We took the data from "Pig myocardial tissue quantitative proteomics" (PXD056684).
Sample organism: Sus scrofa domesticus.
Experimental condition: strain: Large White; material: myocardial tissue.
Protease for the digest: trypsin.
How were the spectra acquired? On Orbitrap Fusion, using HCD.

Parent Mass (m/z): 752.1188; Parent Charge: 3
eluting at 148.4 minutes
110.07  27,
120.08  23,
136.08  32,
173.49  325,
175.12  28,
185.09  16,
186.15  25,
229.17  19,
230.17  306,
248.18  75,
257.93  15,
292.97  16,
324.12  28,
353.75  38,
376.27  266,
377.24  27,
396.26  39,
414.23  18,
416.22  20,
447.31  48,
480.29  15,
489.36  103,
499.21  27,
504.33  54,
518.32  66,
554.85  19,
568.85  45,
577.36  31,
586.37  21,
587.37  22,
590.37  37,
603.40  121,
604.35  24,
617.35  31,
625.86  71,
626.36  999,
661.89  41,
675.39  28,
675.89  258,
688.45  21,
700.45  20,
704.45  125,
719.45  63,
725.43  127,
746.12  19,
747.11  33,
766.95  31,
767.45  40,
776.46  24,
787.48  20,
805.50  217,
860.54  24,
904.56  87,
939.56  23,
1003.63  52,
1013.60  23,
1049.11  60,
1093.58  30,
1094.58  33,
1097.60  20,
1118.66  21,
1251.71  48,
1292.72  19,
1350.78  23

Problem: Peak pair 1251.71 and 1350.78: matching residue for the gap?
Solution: The distance between the peaks is 99.07, which fits the residue mass of valine (V), 99.07.

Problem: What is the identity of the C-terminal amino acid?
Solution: Lysine (K).

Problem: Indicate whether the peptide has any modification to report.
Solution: Yes. Modification entry: a TMT 6/10/11-plex tag on the N-terminus, a TMT 6/10/11-plex tag on K2 and a TMT 6/10/11-plex tag on K14.

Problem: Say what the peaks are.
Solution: F immonium 120.08 | intact tag 230.17 | y1 376.27 | b1 377.24 | b3^2 396.26 | int(VTTN) 416.22 | y2 489.36 | b5^2 518.32 | b6^2 568.85 | y3-NH3 586.37 | y3 603.40 | b7-H2O^2 617.35 | b7^2 626.36 | b8^2 675.89 | y4 704.45 | b9^2 725.43 | precursor-H2O^3 746.12 | b10-H2O^2 766.95 | b10-H2O^2 13C 767.45 | y5 805.50 | y6 904.56 | y13^2 939.56 | y7 1003.63 | y8 1118.66 | b7 1251.71 | b8 1350.78

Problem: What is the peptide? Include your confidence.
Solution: [TMT6plex]-FK[TMT6plex]GPFTDVVTTNLK[TMT6plex]
How sure: 99%

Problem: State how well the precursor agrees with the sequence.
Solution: The expected m/z is 752.1187, making the error +0.2 ppm.